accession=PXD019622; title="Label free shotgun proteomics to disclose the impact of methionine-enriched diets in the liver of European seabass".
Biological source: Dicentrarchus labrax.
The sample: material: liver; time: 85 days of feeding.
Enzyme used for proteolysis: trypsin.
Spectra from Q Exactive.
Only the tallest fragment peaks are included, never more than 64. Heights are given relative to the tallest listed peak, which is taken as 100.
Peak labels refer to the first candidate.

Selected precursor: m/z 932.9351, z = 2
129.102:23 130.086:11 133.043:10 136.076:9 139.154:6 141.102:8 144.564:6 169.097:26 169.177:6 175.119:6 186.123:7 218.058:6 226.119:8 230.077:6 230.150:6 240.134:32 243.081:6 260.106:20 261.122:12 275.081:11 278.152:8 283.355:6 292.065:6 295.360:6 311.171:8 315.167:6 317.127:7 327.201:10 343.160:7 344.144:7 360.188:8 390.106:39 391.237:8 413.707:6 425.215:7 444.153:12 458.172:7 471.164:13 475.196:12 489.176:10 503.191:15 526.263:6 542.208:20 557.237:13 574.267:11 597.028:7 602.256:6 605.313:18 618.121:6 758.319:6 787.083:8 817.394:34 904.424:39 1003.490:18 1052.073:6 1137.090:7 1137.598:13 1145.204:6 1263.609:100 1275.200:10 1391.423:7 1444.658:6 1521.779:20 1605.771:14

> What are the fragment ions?
y5: 605.31
y7: 817.39
y8: 904.42
y9: 1003.49
y11: 1263.61
y15: 1605.77
b2: 260.11
b3: 317.13
b5: 489.18
b6: 602.26
y1-H2O: 129.10
y1-NH3: 130.09
b5-H2O: 471.16
a6: 574.27
int(GGD): 230.08
int(C[+57.0215]GG): 275.08
int(GGDL): 343.16
int(PYV): 360.19
int(C[+57.0215]GGD): 390.11
imm(C(cam)): 133.04
imm(Y): 136.08

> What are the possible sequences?
VC[+57.0215]GGDLPYVSPDSLEEK
How sure: very strong